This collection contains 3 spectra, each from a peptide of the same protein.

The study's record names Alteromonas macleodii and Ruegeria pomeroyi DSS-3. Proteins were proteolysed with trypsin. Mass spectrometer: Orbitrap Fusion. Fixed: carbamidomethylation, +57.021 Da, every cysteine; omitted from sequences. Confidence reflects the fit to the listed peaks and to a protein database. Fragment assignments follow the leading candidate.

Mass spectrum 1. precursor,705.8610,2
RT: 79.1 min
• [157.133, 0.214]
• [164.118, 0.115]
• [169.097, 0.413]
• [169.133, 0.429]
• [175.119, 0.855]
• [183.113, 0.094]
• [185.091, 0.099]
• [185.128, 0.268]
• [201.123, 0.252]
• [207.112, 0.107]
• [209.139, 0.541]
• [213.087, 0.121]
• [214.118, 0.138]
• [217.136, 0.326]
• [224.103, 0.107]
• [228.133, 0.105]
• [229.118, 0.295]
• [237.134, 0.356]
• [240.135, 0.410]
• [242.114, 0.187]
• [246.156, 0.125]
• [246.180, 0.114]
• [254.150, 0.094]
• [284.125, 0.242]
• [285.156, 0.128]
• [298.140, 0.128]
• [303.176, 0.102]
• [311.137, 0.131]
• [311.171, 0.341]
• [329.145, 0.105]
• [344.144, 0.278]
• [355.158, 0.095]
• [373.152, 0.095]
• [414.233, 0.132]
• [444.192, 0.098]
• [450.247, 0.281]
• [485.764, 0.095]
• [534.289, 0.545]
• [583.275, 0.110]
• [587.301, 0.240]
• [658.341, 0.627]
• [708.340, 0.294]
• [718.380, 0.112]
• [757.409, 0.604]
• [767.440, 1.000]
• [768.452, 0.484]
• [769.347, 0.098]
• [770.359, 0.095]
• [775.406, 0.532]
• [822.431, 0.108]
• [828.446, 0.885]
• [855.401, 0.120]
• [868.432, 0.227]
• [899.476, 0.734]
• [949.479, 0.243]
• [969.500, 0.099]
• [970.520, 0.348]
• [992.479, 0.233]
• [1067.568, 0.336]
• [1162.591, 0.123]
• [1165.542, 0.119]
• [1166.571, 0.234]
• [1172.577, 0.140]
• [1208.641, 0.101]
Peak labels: 175.12 y1, 303.18 y2, 450.25 y3, 587.30 y4, 658.34 y5, 757.41 y6, 828.45 y7, 899.48 y8, 970.52 y9, 485.76 y9^2, 1067.57 y10, 534.29 y10^2, 229.12 b2, 344.14 b3, 583.28 b6, 201.12 a2, 214.12 AAA internal, 240.14 PAA internal, 284.13 DPA internal, 311.17 PAAA internal, 355.16 DPAA internal
Candidate: LDDPAAAVAHFQR
Match probability: 0.99

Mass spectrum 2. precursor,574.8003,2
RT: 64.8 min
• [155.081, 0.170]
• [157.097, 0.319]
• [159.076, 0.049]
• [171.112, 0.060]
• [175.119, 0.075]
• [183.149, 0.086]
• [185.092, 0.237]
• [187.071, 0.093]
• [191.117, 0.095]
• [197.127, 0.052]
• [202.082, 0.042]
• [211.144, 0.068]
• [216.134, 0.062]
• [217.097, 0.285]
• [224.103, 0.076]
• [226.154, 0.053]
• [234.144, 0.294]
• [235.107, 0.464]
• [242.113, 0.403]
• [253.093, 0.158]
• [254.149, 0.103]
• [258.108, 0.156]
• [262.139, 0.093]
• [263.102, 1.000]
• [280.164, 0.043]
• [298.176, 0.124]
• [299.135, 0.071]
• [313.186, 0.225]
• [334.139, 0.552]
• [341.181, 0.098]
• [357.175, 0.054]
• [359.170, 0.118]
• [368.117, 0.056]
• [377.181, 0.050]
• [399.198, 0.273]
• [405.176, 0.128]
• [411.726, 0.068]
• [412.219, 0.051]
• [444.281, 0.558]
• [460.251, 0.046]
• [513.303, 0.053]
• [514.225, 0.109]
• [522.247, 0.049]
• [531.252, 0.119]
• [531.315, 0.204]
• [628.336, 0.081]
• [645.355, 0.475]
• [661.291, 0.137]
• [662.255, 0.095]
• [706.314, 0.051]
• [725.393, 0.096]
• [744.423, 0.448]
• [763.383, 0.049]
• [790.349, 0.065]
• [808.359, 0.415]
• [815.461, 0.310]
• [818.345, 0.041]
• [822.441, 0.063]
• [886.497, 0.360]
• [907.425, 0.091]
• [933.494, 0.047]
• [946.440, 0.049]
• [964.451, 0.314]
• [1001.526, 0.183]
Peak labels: 234.14 y2, 444.28 y4, 531.32 y5, 645.36 y6, 744.42 y7, 815.46 y8, 886.50 y9, 1001.53 y10, 263.10 b2, 334.14 b3, 405.18 b4, 216.13 y2-H2O, 513.30 y5-H2O, 235.11 a2, 377.18 a4, 159.08 DA-CO internal, 171.11 AV internal, 183.15 PI-CO internal, 187.07 DA internal, 202.08 NS internal, 211.14 PI internal, 258.11 DAA internal, 280.16 SPI-H2O internal, 298.18 SPI internal, 299.14 NSP internal, 357.18 DAAV internal, 412.22 NSPI internal
Candidate: FDAAVNSPISK
Match probability: 0.99
Another precursor seems to contribute: SPGVFFDHDK, 2+, precursor 574.77. Ions: 185.09 b2, 242.11 b3, 262.14 y2, 341.18 b4, 399.20 y3, 514.23 y4, 661.29 y5, 808.36 y6, 907.43 y7, 964.45 y8

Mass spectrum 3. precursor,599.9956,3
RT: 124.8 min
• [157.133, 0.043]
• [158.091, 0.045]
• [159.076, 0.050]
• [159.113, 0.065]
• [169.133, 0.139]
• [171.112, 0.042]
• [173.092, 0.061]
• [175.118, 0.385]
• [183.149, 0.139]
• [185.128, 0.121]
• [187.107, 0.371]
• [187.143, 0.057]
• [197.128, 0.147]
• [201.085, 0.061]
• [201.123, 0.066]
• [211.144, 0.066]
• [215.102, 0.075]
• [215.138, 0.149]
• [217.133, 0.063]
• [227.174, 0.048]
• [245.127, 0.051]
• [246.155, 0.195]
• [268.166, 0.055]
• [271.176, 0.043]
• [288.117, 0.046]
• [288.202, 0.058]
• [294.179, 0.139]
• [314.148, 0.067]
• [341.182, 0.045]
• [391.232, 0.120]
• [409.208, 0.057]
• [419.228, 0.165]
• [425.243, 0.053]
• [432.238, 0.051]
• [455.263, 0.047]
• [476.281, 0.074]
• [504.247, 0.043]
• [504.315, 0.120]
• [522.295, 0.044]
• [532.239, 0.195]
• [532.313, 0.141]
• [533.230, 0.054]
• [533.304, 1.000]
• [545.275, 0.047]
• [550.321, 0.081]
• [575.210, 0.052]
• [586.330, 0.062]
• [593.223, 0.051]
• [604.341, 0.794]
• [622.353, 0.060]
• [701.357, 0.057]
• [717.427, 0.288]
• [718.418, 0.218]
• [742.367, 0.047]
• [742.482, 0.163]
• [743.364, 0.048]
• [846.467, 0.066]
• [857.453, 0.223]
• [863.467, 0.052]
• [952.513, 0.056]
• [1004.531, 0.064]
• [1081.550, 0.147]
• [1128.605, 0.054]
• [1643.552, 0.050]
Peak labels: 175.12 y1, 288.20 y2, 476.28 y4, 533.30 y5, 604.34 y6, 717.43 y7, 846.47 y8, 1004.53 y10, 550.32 b5, 952.51 b9, 1081.55 b10, 158.09 y1-NH3, 271.18 y2-NH3, 586.33 y6-H2O, 419.23 b4-H2O, 532.31 b5-H2O, 863.47 b8-H2O, 157.13 LA-CO internal, 159.08 SA internal, 173.09 AE-CO internal, 183.15 PL-CO internal, 185.13 LA internal, 187.14 TL-CO internal, 197.13 TL-H2O internal, 201.09 AE internal, 211.14 PL internal, 215.14 TL internal, 217.13 PF-CO internal, 245.13 PF internal, 288.12 SAE internal, 455.26 PLPF internal, 532.24 PFSAE internal
Candidate: EPLPLPFSAELAGSTLR
Match probability: 0.99

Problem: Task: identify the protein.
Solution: Transglycosylase, Slt family (SPO3555, Q5LMK8, Ruegeria pomeroyi).

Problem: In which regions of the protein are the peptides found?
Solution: LDDPAAAVAHFQR (329-341), FDAAVNSPISK (342-352), EPLPLPFSAELAGSTLR (645-661).

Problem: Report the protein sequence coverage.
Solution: 41 out of 668 residues (6%).